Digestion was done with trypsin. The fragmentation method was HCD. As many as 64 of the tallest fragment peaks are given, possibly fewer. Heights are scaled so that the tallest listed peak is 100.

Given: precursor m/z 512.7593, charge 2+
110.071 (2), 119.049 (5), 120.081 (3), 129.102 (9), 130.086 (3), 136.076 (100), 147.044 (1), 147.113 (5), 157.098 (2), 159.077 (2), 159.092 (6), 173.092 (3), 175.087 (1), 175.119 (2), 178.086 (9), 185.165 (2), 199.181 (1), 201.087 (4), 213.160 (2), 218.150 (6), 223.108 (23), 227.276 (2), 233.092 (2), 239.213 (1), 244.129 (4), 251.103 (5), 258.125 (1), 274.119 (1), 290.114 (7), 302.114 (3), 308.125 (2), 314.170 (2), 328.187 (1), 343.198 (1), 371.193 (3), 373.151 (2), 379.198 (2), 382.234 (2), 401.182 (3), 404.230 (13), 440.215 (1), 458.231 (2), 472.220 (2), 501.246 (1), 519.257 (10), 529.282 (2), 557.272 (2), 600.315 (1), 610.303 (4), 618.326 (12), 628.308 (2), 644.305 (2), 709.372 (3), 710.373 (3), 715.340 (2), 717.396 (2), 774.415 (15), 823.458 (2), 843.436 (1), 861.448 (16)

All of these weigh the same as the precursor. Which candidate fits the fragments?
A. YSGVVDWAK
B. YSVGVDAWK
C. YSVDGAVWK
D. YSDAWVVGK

Answer: A

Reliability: 99%
Labelled peaks: y1-18 at 129.102; y1-17 at 130.086; imm Y at 136.076; y1 at 147.113; int GV at 157.098; imm W at 159.092; y2 at 218.150; a2 at 223.108; b2-18 at 233.092; int SGV at 244.129; b2 at 251.103; int WA at 258.125; int DW-28 at 274.119; b3-18 at 290.114; int DW at 302.114; b3 at 308.125; int VVD at 314.170; int SGVV at 343.198; int GVVD at 371.193; int DWA at 373.151; y7-17^2+ at 379.198; int VDW at 401.182; y3 at 404.230; int VDWA at 472.220; y4-18 at 501.246; y4 at 519.257; y5-18 at 600.315; y5 at 618.326; y6 at 717.396; y7 at 774.415; y8-18 at 843.436; y8 at 861.448